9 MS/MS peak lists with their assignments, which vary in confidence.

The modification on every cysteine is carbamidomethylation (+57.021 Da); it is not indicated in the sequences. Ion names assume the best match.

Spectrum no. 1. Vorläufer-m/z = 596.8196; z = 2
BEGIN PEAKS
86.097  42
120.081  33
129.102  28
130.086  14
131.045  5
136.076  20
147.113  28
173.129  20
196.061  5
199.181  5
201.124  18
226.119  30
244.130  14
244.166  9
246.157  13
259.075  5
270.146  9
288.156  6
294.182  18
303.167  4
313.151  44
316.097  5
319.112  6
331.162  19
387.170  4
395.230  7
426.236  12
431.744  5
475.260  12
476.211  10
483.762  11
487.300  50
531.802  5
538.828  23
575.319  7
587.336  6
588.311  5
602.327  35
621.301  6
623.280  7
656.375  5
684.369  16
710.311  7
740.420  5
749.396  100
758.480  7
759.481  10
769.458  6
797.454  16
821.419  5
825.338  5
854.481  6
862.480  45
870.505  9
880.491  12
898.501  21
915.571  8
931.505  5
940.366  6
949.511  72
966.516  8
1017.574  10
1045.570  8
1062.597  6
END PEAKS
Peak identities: 147.113 is y1 +K, 244.166 is y2 +P, 487.300 is y4 +SR, 602.327 is y5 +D, 749.396 is y6 +F, 862.480 is y7 +L, 431.744 is y7(2+), 949.511 is y8 +S, 475.260 is y8(2+), 1062.597 is y9 +L, 531.802 is y9(2+), 129.102 is y1-H2O, 130.086 is y1-NH3, 931.505 is y8-H2O, 173.129 is int LS-CO, 201.124 is int LS, 86.097 is imm(L/I), 120.081 is imm(F)
Candidate peptides:
- (+42.01)-SLSLFDSRPK as its M+1 isotope - strong, 90%
Explained intensity: 53%

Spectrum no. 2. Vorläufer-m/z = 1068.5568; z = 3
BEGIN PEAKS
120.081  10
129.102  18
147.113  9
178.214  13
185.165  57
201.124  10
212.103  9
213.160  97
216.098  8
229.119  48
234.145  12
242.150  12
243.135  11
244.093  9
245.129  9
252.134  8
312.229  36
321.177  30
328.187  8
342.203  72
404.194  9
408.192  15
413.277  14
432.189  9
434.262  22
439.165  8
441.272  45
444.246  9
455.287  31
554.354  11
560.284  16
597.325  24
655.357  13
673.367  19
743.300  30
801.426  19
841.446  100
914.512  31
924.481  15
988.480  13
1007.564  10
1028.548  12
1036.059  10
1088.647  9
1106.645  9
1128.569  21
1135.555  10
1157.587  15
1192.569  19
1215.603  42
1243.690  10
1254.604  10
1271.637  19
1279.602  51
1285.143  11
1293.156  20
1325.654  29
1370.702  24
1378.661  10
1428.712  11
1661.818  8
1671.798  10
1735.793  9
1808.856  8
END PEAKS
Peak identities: 147.113 is y1 +K, 234.145 is y2 +S, 321.177 is y3 +S, 434.262 is y4 +L, 597.325 is y5 +Y, 841.446 is y7 +PF, 988.480 is y8 +M(+15.99), 1135.555 is y9 +F, 1192.569 is y10 +G, 1279.602 is y11 +S, 1378.661 is y12 +V, 1735.793 is y15 +NEN, 1325.654 is y23(2+), 213.160 is b2 +VL, 312.229 is b3 +V, 441.272 is b4 +E, 554.354 is b5 +L, 129.102 is y1-H2O, 924.481 is y8-CH4SO, 1128.569 is y10-CH4SO, 1215.603 is y11-CH4SO, 1428.712 is y13-CH4SO, 1671.798 is y15-CH4SO, 185.165 is a2, 413.277 is a4, 201.124 is int LS, 216.098 is int NE-CO, 229.119 is int VE, 242.150 is int IQ, 243.135 is int EL, 244.093 is int NE, 245.129 is int PF, 342.203 is int LVE, 408.192 is int PFY, 439.165 is int SGFM(+15.99), 455.287 is int LVEL, 120.081 is imm(F)
Candidate peptides:
- VLVELPN(+0.98)GYKIQINENVSGFM(+15.99)PFYLSSK - weak, 55%
- VLVELPNGYKIQINENVSGFM(+15.99)PFYLSSK as its M+1 isotope - very weak, 30%

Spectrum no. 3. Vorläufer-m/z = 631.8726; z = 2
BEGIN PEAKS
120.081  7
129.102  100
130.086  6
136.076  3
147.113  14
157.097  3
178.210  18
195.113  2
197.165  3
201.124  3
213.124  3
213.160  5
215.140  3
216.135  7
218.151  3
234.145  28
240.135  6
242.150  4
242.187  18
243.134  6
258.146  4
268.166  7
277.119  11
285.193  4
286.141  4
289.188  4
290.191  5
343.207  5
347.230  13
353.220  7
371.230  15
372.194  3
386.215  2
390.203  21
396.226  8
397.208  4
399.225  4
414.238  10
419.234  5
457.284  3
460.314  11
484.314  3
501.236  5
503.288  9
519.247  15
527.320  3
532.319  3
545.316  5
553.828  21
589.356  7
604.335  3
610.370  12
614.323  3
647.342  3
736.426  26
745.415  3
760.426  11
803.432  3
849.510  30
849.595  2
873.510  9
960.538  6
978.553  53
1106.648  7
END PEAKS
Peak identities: 147.113 is y1 +K, 234.145 is y2 +S, 347.230 is y3 +I, 460.314 is y4 +I, 589.356 is y5 +E, 736.426 is y6 +F, 849.510 is y7 +I, 978.553 is y8 +E, 1106.648 is y9 +K, 553.828 is y9(2+), 129.102 is y1-H2O, 130.086 is y1-NH3, 216.135 is y2-H2O, 960.538 is y8-H2O, 545.316 is y9-NH3(2+), 353.220 is int KEI-H2O, 371.230 is int KEI, 372.194 is int EIF-H2O, 390.203 is int EIF, 503.288 is int IFEI, 519.247 is int EIFE, 120.081 is imm(F)
Candidate peptides:
- (+42.01)-LKEIFEIISK as its M+1 isotope - strong, 90%
Explained intensity: 65%

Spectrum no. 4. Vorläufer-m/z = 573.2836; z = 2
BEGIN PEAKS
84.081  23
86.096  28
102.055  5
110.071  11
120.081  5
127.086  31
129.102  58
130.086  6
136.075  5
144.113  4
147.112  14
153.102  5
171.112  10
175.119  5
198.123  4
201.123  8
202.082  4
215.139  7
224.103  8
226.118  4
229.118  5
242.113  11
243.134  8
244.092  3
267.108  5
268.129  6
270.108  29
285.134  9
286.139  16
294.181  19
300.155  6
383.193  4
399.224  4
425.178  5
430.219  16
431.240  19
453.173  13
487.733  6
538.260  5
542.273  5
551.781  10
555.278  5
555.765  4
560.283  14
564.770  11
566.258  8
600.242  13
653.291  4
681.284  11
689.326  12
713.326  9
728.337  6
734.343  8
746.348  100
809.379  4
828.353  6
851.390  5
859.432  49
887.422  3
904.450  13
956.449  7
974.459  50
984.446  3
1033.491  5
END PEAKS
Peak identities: nothing assigned
Candidate peptides: not identified

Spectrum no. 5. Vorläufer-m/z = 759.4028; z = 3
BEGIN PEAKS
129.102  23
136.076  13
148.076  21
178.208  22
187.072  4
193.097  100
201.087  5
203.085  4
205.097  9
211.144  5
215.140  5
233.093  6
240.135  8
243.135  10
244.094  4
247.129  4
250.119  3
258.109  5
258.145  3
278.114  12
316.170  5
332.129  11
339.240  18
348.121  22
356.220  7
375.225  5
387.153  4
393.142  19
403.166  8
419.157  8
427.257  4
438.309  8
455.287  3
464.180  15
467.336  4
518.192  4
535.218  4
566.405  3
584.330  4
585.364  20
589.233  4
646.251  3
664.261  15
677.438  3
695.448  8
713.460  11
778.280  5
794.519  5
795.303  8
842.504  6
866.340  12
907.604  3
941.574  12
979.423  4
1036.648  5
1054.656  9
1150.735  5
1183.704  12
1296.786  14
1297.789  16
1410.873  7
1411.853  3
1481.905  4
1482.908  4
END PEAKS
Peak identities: nothing assigned
Candidate peptides: no confident match

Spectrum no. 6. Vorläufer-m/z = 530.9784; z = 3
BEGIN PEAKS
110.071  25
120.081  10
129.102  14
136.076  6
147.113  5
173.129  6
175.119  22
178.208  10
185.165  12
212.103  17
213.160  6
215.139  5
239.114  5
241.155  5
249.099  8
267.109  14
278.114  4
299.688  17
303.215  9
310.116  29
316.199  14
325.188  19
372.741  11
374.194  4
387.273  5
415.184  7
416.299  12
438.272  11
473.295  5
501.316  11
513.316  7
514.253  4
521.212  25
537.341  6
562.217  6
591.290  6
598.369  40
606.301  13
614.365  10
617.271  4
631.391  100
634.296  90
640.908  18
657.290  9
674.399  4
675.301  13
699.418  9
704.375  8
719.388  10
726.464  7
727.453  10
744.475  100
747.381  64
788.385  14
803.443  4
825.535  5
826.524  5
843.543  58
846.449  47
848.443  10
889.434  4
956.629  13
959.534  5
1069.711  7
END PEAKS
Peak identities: nothing assigned
Candidate peptides: unassigned

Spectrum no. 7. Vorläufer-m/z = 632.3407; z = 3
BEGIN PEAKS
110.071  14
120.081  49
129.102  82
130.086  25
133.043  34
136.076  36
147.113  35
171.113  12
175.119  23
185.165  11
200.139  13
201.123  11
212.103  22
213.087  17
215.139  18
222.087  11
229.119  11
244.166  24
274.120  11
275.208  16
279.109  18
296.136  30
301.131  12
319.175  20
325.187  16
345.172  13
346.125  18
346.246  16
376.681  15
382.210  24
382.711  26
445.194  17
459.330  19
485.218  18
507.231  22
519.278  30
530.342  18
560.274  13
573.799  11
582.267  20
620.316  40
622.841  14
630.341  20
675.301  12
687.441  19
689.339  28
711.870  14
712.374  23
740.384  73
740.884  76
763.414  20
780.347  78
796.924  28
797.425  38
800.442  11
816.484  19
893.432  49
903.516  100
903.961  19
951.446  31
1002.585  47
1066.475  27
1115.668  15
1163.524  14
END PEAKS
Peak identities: nothing assigned
Candidate peptides: unknown

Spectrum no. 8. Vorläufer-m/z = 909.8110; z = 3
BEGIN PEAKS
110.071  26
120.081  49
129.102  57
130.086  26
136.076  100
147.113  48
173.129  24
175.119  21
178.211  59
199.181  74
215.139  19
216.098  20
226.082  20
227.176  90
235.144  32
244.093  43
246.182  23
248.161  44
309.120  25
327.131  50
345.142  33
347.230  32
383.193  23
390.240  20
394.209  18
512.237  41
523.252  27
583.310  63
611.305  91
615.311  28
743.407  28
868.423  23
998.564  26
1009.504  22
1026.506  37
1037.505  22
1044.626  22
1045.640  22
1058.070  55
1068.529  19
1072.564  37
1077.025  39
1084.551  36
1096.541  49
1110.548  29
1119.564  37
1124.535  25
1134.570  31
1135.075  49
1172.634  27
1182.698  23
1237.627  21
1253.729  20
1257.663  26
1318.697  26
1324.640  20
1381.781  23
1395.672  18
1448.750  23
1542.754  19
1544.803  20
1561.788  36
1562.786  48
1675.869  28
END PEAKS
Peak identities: nothing assigned
Candidate peptides: not identified

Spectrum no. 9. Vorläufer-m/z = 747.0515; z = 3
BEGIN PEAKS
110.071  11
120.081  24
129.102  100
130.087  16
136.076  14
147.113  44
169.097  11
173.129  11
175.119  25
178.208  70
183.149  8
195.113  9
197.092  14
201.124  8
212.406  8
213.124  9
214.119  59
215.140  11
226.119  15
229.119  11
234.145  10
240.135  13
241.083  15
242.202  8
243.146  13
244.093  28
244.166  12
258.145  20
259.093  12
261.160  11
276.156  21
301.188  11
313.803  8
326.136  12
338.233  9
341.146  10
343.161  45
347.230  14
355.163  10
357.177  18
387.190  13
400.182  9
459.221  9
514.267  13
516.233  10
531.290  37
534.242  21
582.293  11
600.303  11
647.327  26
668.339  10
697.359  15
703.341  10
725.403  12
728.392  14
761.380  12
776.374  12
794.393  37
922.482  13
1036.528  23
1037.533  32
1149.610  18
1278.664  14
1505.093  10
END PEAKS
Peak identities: 147.113 is y1 +K, 276.156 is y2 +E, 534.242 is y4 +EE, 647.327 is y5 +I, 794.393 is y6 +F, 922.482 is y7 +K, 1036.528 is y8 +N, 1149.610 is y9 +I, 1278.664 is y10 +E, 129.102 is y1-H2O, 130.087 is y1-NH3, 258.145 is y2-H2O, 387.190 is y3-H2O, 516.233 is y4-H2O, 776.374 is y6-H2O, 1037.533 is b17-H2O(2+), 343.161 is int VNE, 357.177 is int NEI, 120.081 is imm(F)
Candidate peptides:
- (+42.01)-SRFNSIVNEINKFIEEEK as its M+1 isotope - moderate, 70%
- (+42.01)-SRFNSIVN(+0.98)EINKFIEEEK - very weak, 15%
Either deamidation, or the instrument picked a heavier isotope.

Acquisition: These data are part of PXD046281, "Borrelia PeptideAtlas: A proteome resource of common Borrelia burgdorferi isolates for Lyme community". Species sampled: Borreliella burgdorferi.